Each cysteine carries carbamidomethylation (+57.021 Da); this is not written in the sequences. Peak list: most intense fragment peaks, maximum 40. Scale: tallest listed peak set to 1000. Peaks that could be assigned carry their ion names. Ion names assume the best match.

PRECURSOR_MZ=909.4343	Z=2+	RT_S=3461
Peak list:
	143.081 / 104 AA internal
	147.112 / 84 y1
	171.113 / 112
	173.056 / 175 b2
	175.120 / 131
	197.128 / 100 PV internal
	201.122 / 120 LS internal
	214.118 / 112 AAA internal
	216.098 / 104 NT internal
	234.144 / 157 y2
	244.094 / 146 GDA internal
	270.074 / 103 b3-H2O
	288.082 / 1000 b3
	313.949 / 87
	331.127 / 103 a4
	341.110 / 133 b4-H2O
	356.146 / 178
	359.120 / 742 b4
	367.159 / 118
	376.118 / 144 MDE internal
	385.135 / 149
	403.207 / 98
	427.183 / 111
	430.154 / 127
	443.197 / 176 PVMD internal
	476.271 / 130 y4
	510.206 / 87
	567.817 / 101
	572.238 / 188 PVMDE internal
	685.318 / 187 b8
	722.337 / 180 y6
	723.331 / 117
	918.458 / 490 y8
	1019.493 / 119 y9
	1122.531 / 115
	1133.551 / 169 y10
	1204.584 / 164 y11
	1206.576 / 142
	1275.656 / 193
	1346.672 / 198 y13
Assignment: DGDAIAAANTPVMDELSK (confidence 0.99)
PTMs: none | Formula: C75H124N20O30S | Precursor error: +1.5 ppm | Intensity explained: 74% | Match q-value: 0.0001 | Species: Madurella mycetomatis | Observed mass: 1816.854 Da

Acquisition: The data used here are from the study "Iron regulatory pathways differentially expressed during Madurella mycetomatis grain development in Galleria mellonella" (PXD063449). Sample species: Madurella mycetomatis. The sample: strain: MM55; material: mycelia; treatment: iron limitation; time: 7 days; medium: iron-deplete yeast nitrogen base with glucose and glutamine, pH 6.5; extract: SDS lysate, FASP tryptic digest. enzyme=trypsin. MS2 spectra: HCD, acquired on Q Exactive.